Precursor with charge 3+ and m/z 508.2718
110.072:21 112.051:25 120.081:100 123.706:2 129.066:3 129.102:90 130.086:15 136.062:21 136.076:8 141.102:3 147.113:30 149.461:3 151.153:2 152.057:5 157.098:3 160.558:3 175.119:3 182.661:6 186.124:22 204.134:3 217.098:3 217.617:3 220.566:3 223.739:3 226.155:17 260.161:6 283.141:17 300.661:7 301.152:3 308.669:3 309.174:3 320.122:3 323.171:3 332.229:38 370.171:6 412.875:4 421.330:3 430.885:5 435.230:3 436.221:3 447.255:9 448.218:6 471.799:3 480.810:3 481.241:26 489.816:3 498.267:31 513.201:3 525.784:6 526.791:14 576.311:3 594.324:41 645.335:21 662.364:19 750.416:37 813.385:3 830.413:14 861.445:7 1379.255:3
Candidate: KPTGNFQGVFDGKK
Confidence in the match: near certain
Mods: none
Precursor mass error: -0.3 ppm
Matched intensity: 70%
Protein: Calnexin (A0A913YSJ0)
Residues: 235-248
Marked peaks: [(147.113, "y1"), (332.229, "y3"), (447.255, "y4"), (594.324, "y5"), (750.416, "y7"), (226.155, "b2"), (498.267, "b5"), (645.335, "b6"), (323.171, "b6^2+"), (830.413, "b8"), (129.102, "y1-18"), (130.086, "y1-17"), (576.311, "y5-18"), (861.445, "y8-17"), (481.241, "b5-17"), (813.385, "b8-17"), (157.098, "internal-GV"), (186.124, "internal-GK"), (301.152, "internal-DGK"), (320.122, "internal-FDG"), (370.171, "internal-PTGN"), (448.218, "internal-FDGK"), (120.081, "imm(F)")]

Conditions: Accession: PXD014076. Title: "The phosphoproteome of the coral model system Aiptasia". Organism(s): Exaiptasia diaphana. Sample details: material: whole anemones; extract: TiO2 phosphopeptide enrichment after high pH fractionation. The proteins were cleaved with trypsin. Fragment peaks have been charge-reduced to 1+ wherever their charge could be determined.